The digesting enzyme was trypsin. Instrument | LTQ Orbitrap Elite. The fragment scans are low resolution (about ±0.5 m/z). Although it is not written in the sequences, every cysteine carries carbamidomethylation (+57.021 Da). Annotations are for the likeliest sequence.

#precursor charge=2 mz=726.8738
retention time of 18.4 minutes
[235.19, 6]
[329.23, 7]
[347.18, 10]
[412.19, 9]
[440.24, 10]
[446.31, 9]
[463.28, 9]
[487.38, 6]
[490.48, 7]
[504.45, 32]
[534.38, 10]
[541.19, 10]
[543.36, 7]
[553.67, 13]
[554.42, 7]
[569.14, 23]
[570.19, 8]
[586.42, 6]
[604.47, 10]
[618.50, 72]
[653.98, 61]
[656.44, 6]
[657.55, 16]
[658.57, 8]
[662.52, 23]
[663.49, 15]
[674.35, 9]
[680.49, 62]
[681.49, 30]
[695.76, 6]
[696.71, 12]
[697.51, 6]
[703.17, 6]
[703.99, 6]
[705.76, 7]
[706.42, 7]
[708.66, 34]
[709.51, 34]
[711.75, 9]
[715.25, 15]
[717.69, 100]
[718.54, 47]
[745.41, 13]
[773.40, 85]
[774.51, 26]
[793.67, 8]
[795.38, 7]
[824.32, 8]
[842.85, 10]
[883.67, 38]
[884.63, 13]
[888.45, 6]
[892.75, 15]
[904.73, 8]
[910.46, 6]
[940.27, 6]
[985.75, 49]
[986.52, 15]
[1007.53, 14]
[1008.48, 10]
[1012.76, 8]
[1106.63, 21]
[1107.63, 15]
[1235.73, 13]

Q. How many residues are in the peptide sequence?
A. A total of 12 residues.

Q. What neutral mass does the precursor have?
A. 1451.733 Da. Working: subtract the proton mass 1.00728 from the m/z, then multiply by 2.

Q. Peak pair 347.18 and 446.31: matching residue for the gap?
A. That is a gap of 99.13, so it matches valine (V) (residue mass 99.07).

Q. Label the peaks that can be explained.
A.
347.18  y3
446.31  y4
680.49  y6
910.46  y8
543.36  b4
674.35  b5
773.40  b6
1007.53  b8
504.45  b8(2+)
1106.63  b9
1235.73  b10
618.50  b10(2+)
653.98  b11(2+)
329.23  y3-H2O
662.52  y6-H2O
604.47  y10-H2O(2+)
656.44  b5-H2O
745.41  a6
717.69  parent-H2O(2+)
681.49  y6+i
774.51  b6+i
1008.48  b8+i
1107.63  b9+i

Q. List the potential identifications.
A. ARWEMVPHVEAK (99%)

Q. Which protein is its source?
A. AMP-dependent synthetase/ligase domain-containing protein (Tb06.4M18.120, Q584V5), residues 441 to 452.